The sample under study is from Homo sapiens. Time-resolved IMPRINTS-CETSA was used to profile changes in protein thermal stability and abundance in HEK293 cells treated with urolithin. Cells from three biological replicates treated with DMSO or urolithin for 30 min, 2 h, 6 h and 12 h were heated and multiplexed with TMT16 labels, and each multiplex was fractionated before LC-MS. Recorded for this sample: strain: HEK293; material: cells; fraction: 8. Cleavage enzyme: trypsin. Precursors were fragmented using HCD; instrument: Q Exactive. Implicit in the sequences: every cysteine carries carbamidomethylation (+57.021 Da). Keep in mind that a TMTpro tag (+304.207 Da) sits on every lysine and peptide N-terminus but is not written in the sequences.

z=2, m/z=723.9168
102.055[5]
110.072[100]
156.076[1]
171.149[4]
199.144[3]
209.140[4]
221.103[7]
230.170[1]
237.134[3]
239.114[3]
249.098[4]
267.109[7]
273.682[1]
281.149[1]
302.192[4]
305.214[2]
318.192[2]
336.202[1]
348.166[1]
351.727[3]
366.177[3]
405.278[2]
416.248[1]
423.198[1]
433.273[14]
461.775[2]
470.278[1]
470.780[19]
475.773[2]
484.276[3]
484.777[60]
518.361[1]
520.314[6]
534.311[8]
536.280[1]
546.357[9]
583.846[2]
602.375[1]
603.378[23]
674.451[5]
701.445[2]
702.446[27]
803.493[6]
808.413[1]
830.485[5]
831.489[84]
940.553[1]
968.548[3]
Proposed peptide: QIGVEHVVVY (0.99)
Mods: only the fixed ones; Elemental formula: C61[13C]7H108N14[15N]2O18; Monoisotopic mass: 1445.8203 Da; Precursor mass error: -0.9 ppm; Intensity explained: 86%; Bond coverage: 8 of 9; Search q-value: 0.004; Species: Homo sapiens; Termini: one end was not made by the enzyme; Residues whose order the peaks leave open: V9-Y10
Explained peaks:
- imm(H), 110.072
- b5, 831.489
- b6^2, 484.777
- b4, 702.446
- b3, 603.378
- b1, 433.273
- b2, 546.357
- b7^2, 534.311
- EH internal, 267.109
- a5, 803.493
- a4, 674.451
- imm(E), 102.055
- HV-28 internal, 209.140
- EH-18 internal, 249.098
- VV-28 internal, 171.149
- EH-28 internal, 239.114
- HV internal, 237.134
- b6, 968.548
- VEH internal, 366.177
- VV internal, 199.144
- a1, 405.278
- b6-18^2, 475.773
- b8^2, 583.846
- intact tag, 305.214
- y2, 281.149
- a6, 940.553
- a2, 518.361
- GVEH internal, 423.198
- VEH-18 internal, 348.166
- HVV internal, 336.202